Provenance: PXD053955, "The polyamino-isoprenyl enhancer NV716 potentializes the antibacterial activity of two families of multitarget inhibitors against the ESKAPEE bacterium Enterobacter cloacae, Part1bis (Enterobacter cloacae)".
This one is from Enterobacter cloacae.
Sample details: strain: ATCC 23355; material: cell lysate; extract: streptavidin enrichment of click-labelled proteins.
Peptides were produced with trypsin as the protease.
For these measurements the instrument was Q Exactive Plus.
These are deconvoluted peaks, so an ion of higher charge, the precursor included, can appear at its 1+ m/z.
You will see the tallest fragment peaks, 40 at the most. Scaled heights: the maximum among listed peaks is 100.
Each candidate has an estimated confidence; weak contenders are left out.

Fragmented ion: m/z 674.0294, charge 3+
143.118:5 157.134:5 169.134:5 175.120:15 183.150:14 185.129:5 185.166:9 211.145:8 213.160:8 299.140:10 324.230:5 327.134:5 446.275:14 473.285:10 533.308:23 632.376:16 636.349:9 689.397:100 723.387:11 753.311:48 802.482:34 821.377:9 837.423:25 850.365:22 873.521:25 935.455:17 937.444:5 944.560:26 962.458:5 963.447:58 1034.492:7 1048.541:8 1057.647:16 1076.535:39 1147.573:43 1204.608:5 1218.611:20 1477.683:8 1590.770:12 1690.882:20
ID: AGQHC[+57.0215]AQPLLAALGVSGTLR
Assignment confidence: low, 50%
Also possible: AGQHC[+57.0215]AQPLLAAIGVSGTLR - low, 50%
Leucine and isoleucine cannot be told apart here.
Observed mass: 2019.066 Da
Matched peaks under the best match: y7 689.397; b9 963.447; b7 753.311; b11 1147.573; b10 1076.535; y8 802.482; y10 944.560; y9 873.521; y5 533.308; b8 850.365; b12 1218.611; a9 935.455; y6 632.376; y11 1057.647; y1 175.120; y4 446.275; internal PL-28 183.150; internal PL 211.145; a10 1048.541; internal PLL 324.230; internal LA-28 157.134; internal LA 185.129